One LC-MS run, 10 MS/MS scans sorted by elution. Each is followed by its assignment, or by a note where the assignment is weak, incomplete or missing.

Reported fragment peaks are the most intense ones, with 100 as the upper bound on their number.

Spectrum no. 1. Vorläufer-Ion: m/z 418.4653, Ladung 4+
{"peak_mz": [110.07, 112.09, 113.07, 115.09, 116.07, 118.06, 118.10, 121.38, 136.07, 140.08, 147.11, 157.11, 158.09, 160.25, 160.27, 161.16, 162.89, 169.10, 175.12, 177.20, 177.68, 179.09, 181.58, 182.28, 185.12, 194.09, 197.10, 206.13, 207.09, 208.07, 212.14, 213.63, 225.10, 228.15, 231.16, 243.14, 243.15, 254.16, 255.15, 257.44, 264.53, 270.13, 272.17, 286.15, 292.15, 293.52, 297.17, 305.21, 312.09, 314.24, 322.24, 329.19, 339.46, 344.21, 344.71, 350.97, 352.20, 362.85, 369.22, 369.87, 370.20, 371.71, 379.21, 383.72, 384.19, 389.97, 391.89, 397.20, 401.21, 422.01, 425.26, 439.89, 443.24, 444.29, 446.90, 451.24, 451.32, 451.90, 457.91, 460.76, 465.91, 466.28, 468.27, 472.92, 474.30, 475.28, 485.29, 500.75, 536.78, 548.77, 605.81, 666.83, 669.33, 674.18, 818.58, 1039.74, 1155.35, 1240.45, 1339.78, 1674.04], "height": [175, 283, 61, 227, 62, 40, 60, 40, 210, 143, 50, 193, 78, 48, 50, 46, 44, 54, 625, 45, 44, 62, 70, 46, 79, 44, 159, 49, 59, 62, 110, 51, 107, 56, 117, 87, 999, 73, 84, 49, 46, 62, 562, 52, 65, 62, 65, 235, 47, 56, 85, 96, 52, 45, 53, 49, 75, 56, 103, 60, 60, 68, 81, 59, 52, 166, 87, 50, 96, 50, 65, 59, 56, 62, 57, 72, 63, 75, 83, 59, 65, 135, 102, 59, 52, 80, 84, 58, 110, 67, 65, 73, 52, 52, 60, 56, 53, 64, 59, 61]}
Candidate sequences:
1) [TMTpro]-RASS[Phospho]REDGRPR (0.70)
2) [TMTpro]-RAS[Phospho]SREDGRPR (0.25)
The fragments leave the site open.
Protein match: A-kinase anchor protein 17A (AKAP17A, Q02040)
Measured neutral mass: 1669.832 Da
Explained peaks (best match): 112.09 [Imm-R-NH3], 157.11 [y1-H2O], 158.09 [y1-NH3], 175.12 [y1], 231.16 [b1++], 243.15 [y4++], 254.16 [y2-H2O], 255.15 [y2-NH3], 272.17 [y2], 292.15 [y5-NH3++], 305.21 [whole tag], 344.71 [b4-H3PO4++], 443.24 [y7++], 468.27 [y4-NH3], 485.29 [y4]

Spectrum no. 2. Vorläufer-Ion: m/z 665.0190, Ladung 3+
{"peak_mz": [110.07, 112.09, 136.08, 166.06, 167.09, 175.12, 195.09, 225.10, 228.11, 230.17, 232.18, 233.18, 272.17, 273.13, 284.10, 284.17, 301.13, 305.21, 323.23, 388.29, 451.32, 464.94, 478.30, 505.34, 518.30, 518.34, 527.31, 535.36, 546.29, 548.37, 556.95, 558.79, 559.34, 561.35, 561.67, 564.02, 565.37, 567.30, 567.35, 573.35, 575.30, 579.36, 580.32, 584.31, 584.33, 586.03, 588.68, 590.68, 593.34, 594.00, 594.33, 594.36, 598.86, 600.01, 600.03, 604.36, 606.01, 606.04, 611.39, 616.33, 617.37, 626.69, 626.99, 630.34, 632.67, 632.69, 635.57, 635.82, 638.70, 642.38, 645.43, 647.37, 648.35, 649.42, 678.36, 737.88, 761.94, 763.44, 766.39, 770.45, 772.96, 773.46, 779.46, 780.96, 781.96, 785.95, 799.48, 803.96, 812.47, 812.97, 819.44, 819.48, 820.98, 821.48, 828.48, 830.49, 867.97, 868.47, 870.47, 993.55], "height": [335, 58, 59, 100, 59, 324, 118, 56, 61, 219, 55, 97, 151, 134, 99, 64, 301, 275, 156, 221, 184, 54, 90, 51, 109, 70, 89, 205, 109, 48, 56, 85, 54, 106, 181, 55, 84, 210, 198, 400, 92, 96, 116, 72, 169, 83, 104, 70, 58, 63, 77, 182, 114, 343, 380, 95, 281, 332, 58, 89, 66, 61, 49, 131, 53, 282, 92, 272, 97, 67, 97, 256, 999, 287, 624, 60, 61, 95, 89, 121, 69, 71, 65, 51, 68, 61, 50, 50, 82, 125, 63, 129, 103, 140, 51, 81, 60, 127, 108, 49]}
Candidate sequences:
1) [TMTpro]-VYSATNVELVTRT[Phospho]R (0.35)
2) [TMTpro]-VYSATNVELVT[Phospho]RTR (0.25)
3) [TMTpro]-VYS[Phospho]ATNVELVTRTR (0.10)
4) [TMTpro]-VYSAT[Phospho]NVELVTRTR (0.10)
5) none of these (0.20)
The fragments leave the site open.
Protein match: Ankyrin repeat domain-containing protein 13D (ANKRD13D, Q6ZTN6)
Measured neutral mass: 1992.035 Da
Explained peaks (best match): 112.09 [Imm-R-NH3], 136.08 [Imm-Y], 175.12 [y1], 305.21 [whole tag], 567.35 [b2], 575.30 [y9-H2O++], 584.31 [y9++], 819.48 [b12++]

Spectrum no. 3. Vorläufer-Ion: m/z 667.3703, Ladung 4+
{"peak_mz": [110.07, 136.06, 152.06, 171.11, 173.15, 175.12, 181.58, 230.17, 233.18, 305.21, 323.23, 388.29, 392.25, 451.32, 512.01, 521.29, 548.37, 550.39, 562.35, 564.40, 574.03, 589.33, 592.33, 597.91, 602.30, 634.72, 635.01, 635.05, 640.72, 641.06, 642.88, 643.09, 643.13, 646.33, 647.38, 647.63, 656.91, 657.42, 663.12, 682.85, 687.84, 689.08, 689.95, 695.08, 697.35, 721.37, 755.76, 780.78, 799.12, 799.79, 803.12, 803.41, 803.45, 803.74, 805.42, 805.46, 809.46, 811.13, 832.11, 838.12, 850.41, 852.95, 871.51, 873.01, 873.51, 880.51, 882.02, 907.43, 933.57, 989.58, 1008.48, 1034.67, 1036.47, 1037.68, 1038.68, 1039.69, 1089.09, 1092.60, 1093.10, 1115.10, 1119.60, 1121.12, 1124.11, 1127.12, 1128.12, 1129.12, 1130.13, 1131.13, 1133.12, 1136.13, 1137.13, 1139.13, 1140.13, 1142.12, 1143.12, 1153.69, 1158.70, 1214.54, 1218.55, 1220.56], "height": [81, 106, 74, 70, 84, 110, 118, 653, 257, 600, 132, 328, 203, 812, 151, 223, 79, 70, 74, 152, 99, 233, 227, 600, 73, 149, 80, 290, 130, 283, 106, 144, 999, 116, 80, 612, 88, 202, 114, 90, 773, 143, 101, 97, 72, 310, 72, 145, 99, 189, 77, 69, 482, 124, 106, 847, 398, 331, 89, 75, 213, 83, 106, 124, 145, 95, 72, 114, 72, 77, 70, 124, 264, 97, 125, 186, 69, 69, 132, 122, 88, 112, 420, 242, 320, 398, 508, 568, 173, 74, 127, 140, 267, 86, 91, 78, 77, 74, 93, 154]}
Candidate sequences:
1) [TMTpro]-SEAEEGEVRT[Phospho]PTK[TMTpro]IK[TMTpro] (0.99)
Protein match: Band 4.1-like protein 1 (EPB41L1, Q9H4G0)
Measured neutral mass: 2665.452 Da
Order not shown by the fragments: V8-R9, P11-K13
Explained peaks: 305.21 [whole tag], 392.25 [b1], 451.32 [y1], 521.29 [b2], 564.40 [y2], 592.33 [b3], 597.91 [y5++], 642.88 [precursor-H3PO4++++], 646.33 [b9++], 663.12 [precursor-NH3++++], 687.84 [b10-H3PO4++], 721.37 [b4], 850.41 [b5], 871.51 [y9-H2O++], 880.51 [y9++], 907.43 [b6], 1008.48 [a7], 1036.47 [b7], 1129.12 [y14-H2O++]

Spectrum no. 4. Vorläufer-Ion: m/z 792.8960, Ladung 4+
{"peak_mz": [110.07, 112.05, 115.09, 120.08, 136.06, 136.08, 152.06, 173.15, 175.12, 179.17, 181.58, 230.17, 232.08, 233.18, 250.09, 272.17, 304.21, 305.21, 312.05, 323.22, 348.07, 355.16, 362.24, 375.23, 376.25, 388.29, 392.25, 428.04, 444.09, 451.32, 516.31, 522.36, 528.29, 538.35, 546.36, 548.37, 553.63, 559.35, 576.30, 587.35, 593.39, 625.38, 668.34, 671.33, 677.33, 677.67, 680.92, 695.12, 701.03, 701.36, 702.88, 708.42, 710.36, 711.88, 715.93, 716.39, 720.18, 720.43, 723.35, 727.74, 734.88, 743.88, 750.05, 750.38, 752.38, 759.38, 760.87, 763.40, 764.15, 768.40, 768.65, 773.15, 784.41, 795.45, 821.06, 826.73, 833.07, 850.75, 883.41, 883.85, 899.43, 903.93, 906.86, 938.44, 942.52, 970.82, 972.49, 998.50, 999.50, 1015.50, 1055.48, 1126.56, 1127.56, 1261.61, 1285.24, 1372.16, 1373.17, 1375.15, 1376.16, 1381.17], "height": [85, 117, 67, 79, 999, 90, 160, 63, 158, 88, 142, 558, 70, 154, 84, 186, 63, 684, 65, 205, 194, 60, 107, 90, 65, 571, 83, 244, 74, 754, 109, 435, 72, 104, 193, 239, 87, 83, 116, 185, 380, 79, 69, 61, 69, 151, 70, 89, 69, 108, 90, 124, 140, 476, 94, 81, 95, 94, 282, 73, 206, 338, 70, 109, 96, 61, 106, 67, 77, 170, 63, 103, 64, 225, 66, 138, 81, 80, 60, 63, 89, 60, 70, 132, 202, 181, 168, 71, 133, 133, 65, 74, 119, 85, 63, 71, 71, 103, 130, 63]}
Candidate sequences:
1) [TMTpro]-SSEDS[Phospho]GSRK[TMTpro]DSSSEVFSDAAK[TMTpro] (0.25)
2) [TMTpro]-SSEDSGSRK[TMTpro]DS[Phospho]SSEVFSDAAK[TMTpro] (0.15)
3) [TMTpro]-SSEDSGS[Phospho]RK[TMTpro]DSSSEVFSDAAK[TMTpro] (0.15)
4) [TMTpro]-SSEDSGSRK[TMTpro]DSS[Phospho]SEVFSDAAK[TMTpro] (0.15)
5) none of these (0.30)
The fragments leave the site open.
Measured neutral mass: 3167.555 Da
Explained peaks (best match): 120.08 [Imm-F], 305.21 [whole tag], 392.25 [b1], 451.32 [y1], 522.36 [y2], 593.39 [y3], 708.42 [y4], 723.35 [b4], 768.40 [precursor-H3PO4++++], 768.65 [precursor-H3PO4++++ iso1], 795.45 [y5], 903.93 [b11-H2O++], 942.52 [y6], 1015.50 [b14-H3PO4++], 1055.48 [b14-H2O++]

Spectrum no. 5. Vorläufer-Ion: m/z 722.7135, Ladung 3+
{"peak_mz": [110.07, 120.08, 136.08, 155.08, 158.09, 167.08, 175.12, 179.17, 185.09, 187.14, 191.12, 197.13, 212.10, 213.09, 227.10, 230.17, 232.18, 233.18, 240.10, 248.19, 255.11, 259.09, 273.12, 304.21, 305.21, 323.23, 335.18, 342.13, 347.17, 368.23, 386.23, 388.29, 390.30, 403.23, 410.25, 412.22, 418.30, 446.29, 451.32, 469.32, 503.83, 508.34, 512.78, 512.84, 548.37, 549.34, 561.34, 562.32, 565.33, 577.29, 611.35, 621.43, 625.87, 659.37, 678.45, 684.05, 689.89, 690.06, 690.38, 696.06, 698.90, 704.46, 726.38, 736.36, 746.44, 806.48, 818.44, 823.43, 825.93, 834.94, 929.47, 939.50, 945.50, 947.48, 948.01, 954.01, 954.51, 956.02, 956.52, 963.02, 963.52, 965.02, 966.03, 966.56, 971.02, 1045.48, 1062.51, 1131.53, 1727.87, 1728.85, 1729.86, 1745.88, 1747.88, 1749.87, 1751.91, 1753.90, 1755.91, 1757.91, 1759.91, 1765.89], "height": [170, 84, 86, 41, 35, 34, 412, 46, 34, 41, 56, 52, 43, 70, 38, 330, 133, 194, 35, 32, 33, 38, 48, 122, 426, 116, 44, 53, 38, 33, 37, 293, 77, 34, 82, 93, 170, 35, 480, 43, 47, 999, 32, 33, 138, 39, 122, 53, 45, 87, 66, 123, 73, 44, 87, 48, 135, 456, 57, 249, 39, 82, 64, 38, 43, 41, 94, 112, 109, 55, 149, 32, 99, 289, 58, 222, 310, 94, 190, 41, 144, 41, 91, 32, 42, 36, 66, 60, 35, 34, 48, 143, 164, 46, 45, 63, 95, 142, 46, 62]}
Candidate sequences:
1) [TMTpro]-LSK[TMTpro]S[Phospho]DEQLSSLDR (0.98)
Protein match: Rap guanine nucleotide exchange factor 1 (RAPGEF1, Q13905)
Measured neutral mass: 2165.119 Da
Order not shown by the fragments: S2-K3, L11-D12
Explained peaks: 158.09 [y1-NH3], 175.12 [y1], 273.12 [y2-NH3], 305.21 [whole tag], 390.30 [a1], 403.23 [y3], 418.30 [b1], 469.32 [b3++], 503.83 [b4-H3PO4++], 561.34 [b5-H3PO4++], 577.29 [y5], 625.87 [b6-H3PO4++], 689.89 [b7-H3PO4++], 690.06 [precursor-H3PO4+++], 690.38 [y6], 746.44 [b8-H3PO4++], 818.44 [y7], 825.93 [y12-H3PO4++], 929.47 [y8-H2O], 947.48 [y8], 1045.48 [y9-NH3], 1062.51 [y9], 1131.53 [y10-H3PO4]

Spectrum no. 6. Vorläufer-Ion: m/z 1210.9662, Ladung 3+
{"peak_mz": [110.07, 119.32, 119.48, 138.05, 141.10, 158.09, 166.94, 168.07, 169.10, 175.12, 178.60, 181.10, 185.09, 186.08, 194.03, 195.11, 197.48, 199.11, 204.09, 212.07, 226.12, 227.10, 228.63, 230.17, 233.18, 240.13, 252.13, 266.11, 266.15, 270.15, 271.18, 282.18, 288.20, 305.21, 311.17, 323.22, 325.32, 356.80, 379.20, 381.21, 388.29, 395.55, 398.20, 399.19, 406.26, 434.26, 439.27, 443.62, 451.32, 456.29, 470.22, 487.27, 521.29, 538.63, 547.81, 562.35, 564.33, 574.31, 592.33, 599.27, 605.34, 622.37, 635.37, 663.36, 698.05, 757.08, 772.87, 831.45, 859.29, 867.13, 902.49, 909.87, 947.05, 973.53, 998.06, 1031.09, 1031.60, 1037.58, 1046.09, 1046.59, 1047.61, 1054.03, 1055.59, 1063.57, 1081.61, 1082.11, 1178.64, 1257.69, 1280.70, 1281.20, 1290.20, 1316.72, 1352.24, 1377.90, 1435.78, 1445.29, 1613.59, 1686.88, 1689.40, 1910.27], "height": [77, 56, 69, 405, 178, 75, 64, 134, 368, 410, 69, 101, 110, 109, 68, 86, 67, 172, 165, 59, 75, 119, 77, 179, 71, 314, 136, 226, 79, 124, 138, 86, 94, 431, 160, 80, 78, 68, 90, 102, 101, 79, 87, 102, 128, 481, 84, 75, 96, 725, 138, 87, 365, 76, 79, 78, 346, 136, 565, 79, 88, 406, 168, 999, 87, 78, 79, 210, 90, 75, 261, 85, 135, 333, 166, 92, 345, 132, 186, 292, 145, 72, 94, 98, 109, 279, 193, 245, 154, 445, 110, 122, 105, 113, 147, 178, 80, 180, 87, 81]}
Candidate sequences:
1) [TMTpro]-ESAAPAAAPTAEAPPPSVVTRPEPQALPS[Phospho]PAIR (0.90)
Protein match: Probable ATP-dependent RNA helicase DDX17 (DDX17, Q92841)
Measured neutral mass: 3629.877 Da
Order not shown by the fragments: P5-A6, P9-S29, P30-A31
Explained peaks: 141.10 [internal AP-CO], 158.09 [y1-NH3], 169.10 [internal AP], 175.12 [y1], 181.10 [internal PT-H2O], 185.09 [internal PS], 195.11 [internal PP], 199.11 [internal PT], 226.12 [internal PQ], 227.10 [internal PE], 240.13 [internal AAP], 252.13 [internal APT-H2O], 266.15 [internal APP], 270.15 [internal APT], 271.18 [y2-NH3], 282.18 [internal ALP], 288.20 [y2], 305.21 [whole tag], 311.17 [internal AAPA], 379.20 [internal PPPS], 381.21 [internal PPSV], 399.19 [internal PTAE], 406.26 [a1], 434.26 [b1], 439.27 [y4-NH3], 456.29 [y4], 470.22 [internal PTAEA], 521.29 [b2], 564.33 [a3], 574.31 [b3-H2O], 592.33 [b3], 622.37 [y6-H3PO4], 635.37 [a4], 663.36 [b4], 831.45 [b6], 902.49 [b7], 973.53 [b8], 1031.60 [y10-H3PO4], 1046.09 [y20-H3PO4++], 1046.59 [y20-H3PO4++ iso1], 1081.61 [y21-H3PO4++], 1257.69 [y12-H3PO4], 1280.70 [y25-H3PO4++], 1281.20 [y25-H3PO4++ iso1], 1435.78 [y29-H3PO4++]

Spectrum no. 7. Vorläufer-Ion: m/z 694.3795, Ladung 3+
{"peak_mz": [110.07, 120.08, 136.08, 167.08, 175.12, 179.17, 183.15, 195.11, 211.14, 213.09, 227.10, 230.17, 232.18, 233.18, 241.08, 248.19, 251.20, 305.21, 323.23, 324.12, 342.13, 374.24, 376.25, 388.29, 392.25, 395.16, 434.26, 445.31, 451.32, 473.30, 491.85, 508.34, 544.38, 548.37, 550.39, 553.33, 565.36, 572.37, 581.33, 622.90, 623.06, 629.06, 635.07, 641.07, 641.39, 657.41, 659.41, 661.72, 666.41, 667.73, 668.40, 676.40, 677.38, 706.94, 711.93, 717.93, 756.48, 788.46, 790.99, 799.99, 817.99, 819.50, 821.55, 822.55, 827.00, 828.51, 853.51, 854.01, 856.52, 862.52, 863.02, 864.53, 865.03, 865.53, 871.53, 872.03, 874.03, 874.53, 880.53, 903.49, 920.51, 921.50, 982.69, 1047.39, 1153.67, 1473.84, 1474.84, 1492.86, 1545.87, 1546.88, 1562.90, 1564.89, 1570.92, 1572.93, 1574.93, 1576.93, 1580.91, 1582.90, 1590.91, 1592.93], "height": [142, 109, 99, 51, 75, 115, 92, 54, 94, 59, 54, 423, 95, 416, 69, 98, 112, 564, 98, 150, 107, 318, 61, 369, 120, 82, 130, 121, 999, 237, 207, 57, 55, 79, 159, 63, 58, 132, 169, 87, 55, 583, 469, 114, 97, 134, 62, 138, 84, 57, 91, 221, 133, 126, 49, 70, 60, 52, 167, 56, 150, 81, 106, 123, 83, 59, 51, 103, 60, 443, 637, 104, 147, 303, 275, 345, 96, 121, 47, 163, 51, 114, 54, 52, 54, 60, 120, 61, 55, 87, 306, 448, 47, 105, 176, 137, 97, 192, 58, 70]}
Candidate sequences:
1) [TMTpro]-S[Phospho]VVS[Phospho]FDK[TMTpro]VK[TMTpro] (0.99)
Protein match: Scaffold attachment factor B1 (SAFB, Q15424)
Measured neutral mass: 2080.117 Da
Order not shown by the fragments: S1-S4, F5-D6
Explained peaks: 120.08 [Imm-F], 305.21 [whole tag], 451.32 [y1], 473.30 [b2-H3PO4], 491.85 [y3++], 550.39 [y2], 572.37 [b3-H3PO4], 622.90 [y5++], 657.41 [y6-H3PO4++], 661.72 [precursor-H3PO4+++], 706.94 [y7-H3PO4++], 756.48 [y8-H3PO4++], 982.69 [y3], 1492.86 [y7-H2O]

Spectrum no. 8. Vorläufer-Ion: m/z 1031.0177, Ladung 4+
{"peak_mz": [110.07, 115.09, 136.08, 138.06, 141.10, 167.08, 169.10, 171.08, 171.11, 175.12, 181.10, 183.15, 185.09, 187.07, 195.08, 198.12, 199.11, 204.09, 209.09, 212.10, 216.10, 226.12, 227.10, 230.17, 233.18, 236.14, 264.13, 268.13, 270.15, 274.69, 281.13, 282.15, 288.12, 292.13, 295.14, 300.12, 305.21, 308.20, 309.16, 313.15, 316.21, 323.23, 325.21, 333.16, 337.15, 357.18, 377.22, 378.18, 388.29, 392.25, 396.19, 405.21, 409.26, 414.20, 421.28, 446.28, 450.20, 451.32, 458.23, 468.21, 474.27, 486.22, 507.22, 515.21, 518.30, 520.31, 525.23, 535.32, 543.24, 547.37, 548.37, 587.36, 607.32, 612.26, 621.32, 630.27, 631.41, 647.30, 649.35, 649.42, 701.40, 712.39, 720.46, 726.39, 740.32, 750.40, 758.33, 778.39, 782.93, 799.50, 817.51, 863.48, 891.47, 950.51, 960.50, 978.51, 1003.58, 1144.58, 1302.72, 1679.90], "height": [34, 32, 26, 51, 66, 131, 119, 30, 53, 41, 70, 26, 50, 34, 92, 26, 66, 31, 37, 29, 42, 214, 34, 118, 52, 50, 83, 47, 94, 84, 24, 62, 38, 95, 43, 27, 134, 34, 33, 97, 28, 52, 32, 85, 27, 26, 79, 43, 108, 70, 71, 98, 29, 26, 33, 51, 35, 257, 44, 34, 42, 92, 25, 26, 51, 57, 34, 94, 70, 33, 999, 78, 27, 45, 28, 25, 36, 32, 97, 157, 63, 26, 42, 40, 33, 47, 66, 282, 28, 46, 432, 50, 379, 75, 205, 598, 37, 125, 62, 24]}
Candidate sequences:
1) [TMTpro]-SQEELSPS[Phospho]PPLLNPSTPQSTESQPTTGEPATPK[TMTpro] (0.90)
Protein match: MSL complex subunit 3 (MSL3, Q8N5Y2)
Measured neutral mass: 4120.042 Da
Order not shown by the fragments: P7-Q23, P24-T26, G27-E28
Explained peaks: 141.10 [internal PA-CO], 167.08 [internal SP-H2O], 169.10 [internal PA], 171.11 [internal TP-CO], 181.10 [internal TP-H2O], 185.09 [internal SP], 187.07 [internal GE], 198.12 [internal PQ-CO], 199.11 [internal TP], 209.09 [internal EP-H2O], 212.10 [internal NP], 216.10 [internal QS], 226.12 [internal PQ], 227.10 [internal EP], 270.15 [internal PAT], 274.69 [y2++], 288.12 [internal TGE], 295.14 [internal PQS-H2O], 305.21 [whole tag], 308.20 [internal PPL], 313.15 [internal PQS], 316.21 [y3-H2O++], 325.21 [y3++], 357.18 [internal PTTG], 392.25 [b1], 409.26 [y5++], 414.20 [internal STPQ], 421.28 [internal PPLL], 451.32 [y1], 486.22 [internal PTTGE], 520.31 [b2], 535.32 [internal PPLLN], 543.24 [internal PQSTE], 548.37 [y2], 630.27 [internal PQSTES], 631.41 [y3-H2O], 649.35 [b3], 649.42 [y3], 720.46 [y4], 750.40 [a4], 778.39 [b4], 799.50 [y5-H2O], 817.51 [y5], 863.48 [a5], 891.47 [b5], 950.51 [a6], 960.50 [b6-H2O], 978.51 [b6], 1003.58 [y7], 1144.58 [b8-H3PO4], 1302.72 [y10]

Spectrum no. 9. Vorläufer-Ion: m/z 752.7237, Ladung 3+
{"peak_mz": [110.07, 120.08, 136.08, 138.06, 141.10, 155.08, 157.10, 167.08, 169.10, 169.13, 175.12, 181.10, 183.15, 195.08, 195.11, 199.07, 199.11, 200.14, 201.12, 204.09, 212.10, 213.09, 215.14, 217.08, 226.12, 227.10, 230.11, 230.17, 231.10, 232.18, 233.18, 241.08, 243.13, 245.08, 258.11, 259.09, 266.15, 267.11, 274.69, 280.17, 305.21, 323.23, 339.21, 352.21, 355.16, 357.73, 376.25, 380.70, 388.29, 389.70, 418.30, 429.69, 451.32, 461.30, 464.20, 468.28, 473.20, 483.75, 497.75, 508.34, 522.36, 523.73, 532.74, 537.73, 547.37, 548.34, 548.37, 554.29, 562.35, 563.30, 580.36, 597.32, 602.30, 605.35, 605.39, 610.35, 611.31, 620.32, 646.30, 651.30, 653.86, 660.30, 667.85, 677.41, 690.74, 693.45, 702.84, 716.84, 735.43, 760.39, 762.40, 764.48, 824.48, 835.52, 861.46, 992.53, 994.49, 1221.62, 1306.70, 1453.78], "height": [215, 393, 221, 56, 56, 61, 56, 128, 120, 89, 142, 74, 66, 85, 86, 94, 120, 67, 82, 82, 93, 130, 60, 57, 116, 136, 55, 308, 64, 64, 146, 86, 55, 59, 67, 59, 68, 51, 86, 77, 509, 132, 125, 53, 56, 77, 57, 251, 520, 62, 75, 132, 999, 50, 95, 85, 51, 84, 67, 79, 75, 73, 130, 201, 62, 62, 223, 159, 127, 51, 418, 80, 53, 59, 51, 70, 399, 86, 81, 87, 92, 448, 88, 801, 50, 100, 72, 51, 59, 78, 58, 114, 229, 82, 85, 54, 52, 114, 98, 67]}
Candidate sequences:
1) [TMTpro]-RDS[Phospho]DSFLNIFPEK[TMTpro] (0.95)
Protein match: Microtubule-actin cross-linking factor 1, isoforms 6/7 (MACF1, O94854)
Measured neutral mass: 2255.149 Da
Order not shown by the fragments: R1-D4, F6-N8
Explained peaks: 120.08 [Imm-F], 199.11 [internal PE-CO], 227.10 [internal PE], 305.21 [whole tag], 339.21 [y3++], 380.70 [b4-H3PO4++], 429.69 [b4++], 451.32 [y1], 464.20 [b5-H2O++], 473.20 [b5++], 497.75 [b6-H3PO4++], 537.73 [b6-H2O++], 554.29 [b7-H3PO4++], 562.35 [y2-H2O], 580.36 [y2], 611.31 [b8-H3PO4++], 651.30 [b8-H2O++], 660.30 [b8++], 667.85 [b9-H3PO4++], 677.41 [y3], 716.84 [b9++], 760.39 [b4-H3PO4], 824.48 [y4], 994.49 [b6-H3PO4], 1221.62 [b8-H3PO4]

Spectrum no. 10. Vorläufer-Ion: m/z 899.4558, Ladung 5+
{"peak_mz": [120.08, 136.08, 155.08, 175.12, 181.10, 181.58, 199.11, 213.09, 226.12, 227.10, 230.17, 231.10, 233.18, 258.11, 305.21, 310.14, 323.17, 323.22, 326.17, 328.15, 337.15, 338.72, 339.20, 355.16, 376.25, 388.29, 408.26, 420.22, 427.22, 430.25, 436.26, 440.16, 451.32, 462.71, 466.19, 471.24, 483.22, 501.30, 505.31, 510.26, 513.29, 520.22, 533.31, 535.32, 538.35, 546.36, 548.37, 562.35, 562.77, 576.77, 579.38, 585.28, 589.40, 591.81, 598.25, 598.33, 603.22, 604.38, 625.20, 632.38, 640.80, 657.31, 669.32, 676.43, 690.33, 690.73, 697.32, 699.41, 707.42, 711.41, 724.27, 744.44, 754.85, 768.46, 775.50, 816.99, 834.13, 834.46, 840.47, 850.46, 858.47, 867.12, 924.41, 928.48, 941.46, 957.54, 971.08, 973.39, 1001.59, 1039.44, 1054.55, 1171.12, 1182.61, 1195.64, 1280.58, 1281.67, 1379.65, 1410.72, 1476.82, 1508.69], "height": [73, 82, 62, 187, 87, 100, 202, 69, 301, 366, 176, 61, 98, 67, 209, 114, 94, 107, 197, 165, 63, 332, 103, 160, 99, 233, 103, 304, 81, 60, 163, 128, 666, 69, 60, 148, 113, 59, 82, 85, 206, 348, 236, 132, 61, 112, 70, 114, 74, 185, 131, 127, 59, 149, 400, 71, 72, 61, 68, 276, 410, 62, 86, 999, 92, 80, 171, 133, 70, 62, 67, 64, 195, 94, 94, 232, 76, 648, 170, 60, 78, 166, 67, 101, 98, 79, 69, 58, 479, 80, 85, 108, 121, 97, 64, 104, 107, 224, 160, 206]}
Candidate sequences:
1) [TMTpro]-SHS[Phospho]LDDLQVEPGAEQDVPTEVTEPPPQIVPEVPQK[TMTpro] (0.80)
2) [TMTpro]-S[Phospho]HSLDDLQVEPGAEQDVPTEVTEPPPQIVPEVPQK[TMTpro] (0.10)
The fragments leave the site open.
Protein match: SAM and SH3 domain-containing protein 1 (SASH1, O94885)
Measured neutral mass: 4492.243 Da
Explained peaks (best match): 226.12 [internal PGA], 258.11 [internal GAE], 305.21 [whole tag], 310.14 [internal PTE-H2O], 323.17 [internal PPQ], 326.17 [internal VEP], 328.15 [internal PTE], 338.72 [y3++], 339.20 [internal PQI], 355.16 [internal EPGA], 420.22 [internal PPPQ], 427.22 [internal VPTE], 436.26 [internal PPQI], 451.32 [y1], 462.71 [b5++], 471.24 [b6-H3PO4++], 483.22 [internal PGAEQ], 501.30 [y6++], 520.22 [b6++], 533.31 [internal PPPQI], 535.32 [internal PPQIV], 562.35 [y2-NH3], 576.77 [b7++], 579.38 [y2], 591.81 [b8-H3PO4++], 598.25 [internal PGAEQD], 598.33 [b3-H3PO4], 632.38 [internal PPPQIV], 640.80 [b8++], 657.31 [internal PTEVTE], 676.43 [y3], 690.33 [b9++], 711.41 [b4-H3PO4], 754.85 [b10++], 768.46 [y11++], 775.50 [y4], 816.99 [y12++], 924.41 [b5], 941.46 [b6-H3PO4], 1001.59 [y6], 1039.44 [b6], 1054.55 [b7-H3PO4], 1182.61 [b8-H3PO4], 1280.58 [b8], 1281.67 [b9-H3PO4], 1379.65 [b9], 1410.72 [b10-H3PO4], 1508.69 [b10]

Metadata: Source organism: Homo sapiens. Organoids were sonicated and digested with trypsin on S-Traps, then labelled in five TMTpro 16-plexes with a pooled reference channel. Peptides were split for high-pH reverse-phase fractionation (8 fractions) and Fe-NTA phosphopeptide enrichment (5 fractions), then analysed on an Orbitrap Fusion Lumos. The sample: material: cortical organoids. Peptides were generated by digestion with trypsin. Instrument: Orbitrap Fusion Lumos; fragmentation: HCD.